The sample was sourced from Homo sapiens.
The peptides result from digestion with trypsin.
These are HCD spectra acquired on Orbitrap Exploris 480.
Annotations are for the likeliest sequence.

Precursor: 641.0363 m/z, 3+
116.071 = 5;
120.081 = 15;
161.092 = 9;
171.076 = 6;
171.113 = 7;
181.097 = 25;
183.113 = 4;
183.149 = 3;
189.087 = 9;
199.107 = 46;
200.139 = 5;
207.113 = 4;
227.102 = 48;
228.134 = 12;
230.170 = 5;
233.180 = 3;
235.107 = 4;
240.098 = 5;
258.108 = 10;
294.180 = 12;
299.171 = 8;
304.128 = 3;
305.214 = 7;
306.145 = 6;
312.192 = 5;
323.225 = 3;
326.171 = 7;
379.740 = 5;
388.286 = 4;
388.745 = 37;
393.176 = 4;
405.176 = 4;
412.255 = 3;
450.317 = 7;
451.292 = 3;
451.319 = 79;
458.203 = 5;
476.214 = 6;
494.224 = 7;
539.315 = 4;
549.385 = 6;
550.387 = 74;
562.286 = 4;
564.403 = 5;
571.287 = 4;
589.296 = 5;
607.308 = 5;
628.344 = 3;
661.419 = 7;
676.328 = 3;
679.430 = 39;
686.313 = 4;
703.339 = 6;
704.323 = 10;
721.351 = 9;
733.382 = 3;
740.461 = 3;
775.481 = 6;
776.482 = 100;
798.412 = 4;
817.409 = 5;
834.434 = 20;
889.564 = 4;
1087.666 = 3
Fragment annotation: 451.319 -> y1, 550.387 -> y2, 679.430 -> y3, 776.482 -> y4, 388.745 -> y4^2, 889.564 -> y5, 1087.666 -> y7, 189.087 -> b2, 494.224 -> b5, 607.308 -> b6, 721.351 -> b7, 834.434 -> b8, 661.419 -> y3-H2O, 379.740 -> y4-H2O^2, 171.076 -> b2-H2O, 258.108 -> b3-H2O, 405.176 -> b4-H2O, 476.214 -> b5-H2O, 589.296 -> b6-H2O, 703.339 -> b7-H2O, 704.323 -> b7-NH3, 817.409 -> b8-NH3, 161.092 -> a2, 171.113 -> int. PT-CO, 181.097 -> int. PT-H2O, 199.107 -> int. PT, 200.139 -> int. LN-CO, 207.113 -> int. SF-CO, 227.102 -> int. PE, 228.134 -> int. LN, 235.107 -> int. SF, 294.180 -> int. LPT-H2O, 299.171 -> int. ALN, 306.145 -> int. SFA, 312.192 -> int. LPT, 326.171 -> int. PEV, 393.176 -> int. SSFA, 412.255 -> int. ALNL, 120.081 -> imm(F), 305.214 -> cleaved tag
Putative IDs: {"TSSFALNLPTLPEVK(tmtpro)": "confident"}
Intensity explained: 87%; Bond coverage: 10 of 14; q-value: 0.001; Order taken from the database: T1-S2, S3-A5, P9-T10